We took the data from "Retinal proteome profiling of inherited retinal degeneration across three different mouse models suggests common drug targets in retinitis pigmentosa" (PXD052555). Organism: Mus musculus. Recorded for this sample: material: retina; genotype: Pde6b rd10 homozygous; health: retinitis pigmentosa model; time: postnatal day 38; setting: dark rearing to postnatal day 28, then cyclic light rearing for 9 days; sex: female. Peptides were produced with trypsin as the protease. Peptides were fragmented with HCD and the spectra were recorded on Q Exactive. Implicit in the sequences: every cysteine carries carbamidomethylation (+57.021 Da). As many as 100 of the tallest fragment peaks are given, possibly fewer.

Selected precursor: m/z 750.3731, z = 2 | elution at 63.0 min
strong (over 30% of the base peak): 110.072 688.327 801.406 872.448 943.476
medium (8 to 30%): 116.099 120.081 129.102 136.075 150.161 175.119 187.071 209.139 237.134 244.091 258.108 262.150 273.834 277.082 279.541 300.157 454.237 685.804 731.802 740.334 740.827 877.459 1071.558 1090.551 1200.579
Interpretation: none found
Measured neutral mass: 1498.732 Da